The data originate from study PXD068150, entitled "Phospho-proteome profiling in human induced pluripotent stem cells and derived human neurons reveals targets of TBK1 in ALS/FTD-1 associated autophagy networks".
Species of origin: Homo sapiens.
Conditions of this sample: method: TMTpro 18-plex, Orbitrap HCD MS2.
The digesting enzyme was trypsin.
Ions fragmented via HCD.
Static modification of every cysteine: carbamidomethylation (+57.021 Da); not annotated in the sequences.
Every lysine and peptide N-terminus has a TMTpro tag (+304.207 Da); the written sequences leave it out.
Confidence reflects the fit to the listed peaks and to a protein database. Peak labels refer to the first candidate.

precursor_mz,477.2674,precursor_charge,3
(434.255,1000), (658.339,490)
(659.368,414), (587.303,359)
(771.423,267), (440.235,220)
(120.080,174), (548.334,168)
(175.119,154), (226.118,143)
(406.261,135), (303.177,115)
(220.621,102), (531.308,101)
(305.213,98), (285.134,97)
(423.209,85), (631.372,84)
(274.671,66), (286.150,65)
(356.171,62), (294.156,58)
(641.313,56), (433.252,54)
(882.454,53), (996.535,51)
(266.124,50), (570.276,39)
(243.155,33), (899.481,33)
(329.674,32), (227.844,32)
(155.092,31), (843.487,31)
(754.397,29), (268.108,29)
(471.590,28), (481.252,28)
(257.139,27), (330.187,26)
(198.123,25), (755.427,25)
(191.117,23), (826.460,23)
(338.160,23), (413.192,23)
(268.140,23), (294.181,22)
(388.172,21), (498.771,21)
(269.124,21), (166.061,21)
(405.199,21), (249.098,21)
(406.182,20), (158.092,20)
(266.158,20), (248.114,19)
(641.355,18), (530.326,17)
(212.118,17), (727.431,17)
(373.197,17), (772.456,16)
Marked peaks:
175.12  y1 +R
303.18  y2 +Q
440.24  y3 +H
220.62  y3++
587.30  y4 +F
294.16  y4++
658.34  y5 +A
329.67  y5++
771.42  y6 +L
899.48  y7 +Q
996.54  y8 +P
498.77  y8++
434.26  b1 +E
531.31  b2 +P
659.37  b3 +Q
772.46  b4 +L
843.49  b5 +A
158.09  y1-NH3
286.15  y2-NH3
423.21  y3-NH3
570.28  y4-NH3
641.31  y5-NH3
754.40  y6-NH3
882.45  y7-NH3
641.36  b3-H2O
755.43  b4-NH3
826.46  b5-NH3
406.26  a1
631.37  a3
471.59  precursor-NH3+++
198.12  int(PQ-CO)
226.12  int(PQ)
257.14  int(FH-CO)
266.12  int(HQ)
285.13  int(FH)
356.17  int(AFH)
413.19  int(FHQ)
120.08  F immonium
305.21  cleaved tag
Sequence: EPQLAFHQR
Chance of being right: 99%
Not ruled out: nothing close
Modifications: only the fixed ones | Precursor mass error: +0.4 ppm | Share of listed intensity explained: 86% | Backbone bonds with an ion: 8 of 8 | Protein's organism: Homo sapiens | Stretches of unproven order: none